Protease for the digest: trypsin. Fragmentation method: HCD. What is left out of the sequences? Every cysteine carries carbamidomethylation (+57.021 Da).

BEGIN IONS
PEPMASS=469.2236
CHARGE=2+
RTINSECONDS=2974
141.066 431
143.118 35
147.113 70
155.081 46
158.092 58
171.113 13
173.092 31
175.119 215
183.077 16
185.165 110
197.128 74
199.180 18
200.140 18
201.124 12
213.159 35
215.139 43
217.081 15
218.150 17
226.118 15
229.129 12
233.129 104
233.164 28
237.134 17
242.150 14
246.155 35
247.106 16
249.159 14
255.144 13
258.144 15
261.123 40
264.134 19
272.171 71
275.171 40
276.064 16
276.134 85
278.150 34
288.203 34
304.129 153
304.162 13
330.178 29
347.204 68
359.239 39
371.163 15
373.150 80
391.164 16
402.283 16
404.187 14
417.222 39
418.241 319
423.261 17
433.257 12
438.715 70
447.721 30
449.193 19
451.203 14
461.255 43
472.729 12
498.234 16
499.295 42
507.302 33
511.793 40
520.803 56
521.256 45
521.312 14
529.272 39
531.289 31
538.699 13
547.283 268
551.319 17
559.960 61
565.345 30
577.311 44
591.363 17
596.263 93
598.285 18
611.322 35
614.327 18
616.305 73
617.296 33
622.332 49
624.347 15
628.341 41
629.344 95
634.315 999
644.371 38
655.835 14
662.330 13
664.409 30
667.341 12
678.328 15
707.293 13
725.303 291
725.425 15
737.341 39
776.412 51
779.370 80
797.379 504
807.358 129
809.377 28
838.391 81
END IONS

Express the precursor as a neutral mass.
Take the m/z, subtract 1.00728, multiply what remains by 2, and you get 936.433 Da.

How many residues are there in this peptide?
Residues: 8.

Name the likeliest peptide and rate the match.
[Carbamyl]-PYSEATAR (prob. 99%)

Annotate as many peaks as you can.
175.119 (y(1)), 246.155 (y(2)), 347.204 (y(3)), 418.241 (y(4)), 547.283 (y(5)), 634.315 (y(6)), 797.379 (y(7)), 141.066 (b(1)), 304.129 (b(2)), 391.164 (b(3)), 158.092 (y(1)-NH3), 229.129 (y(2)-NH3), 330.178 (y(3)-NH3), 529.272 (y(5)-H2O), 616.305 (y(6)-H2O), 779.370 (y(7)-H2O), 373.150 (b(3)-H2O), 276.134 (a(2)), 155.081 (internal-AT-H2O), 173.092 (internal-AT), 217.081 (internal-SE)

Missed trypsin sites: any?
None present.

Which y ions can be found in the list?
y1, y2, y3, y4, y5, y6 and y7.

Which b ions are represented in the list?
b1, b2 and b3.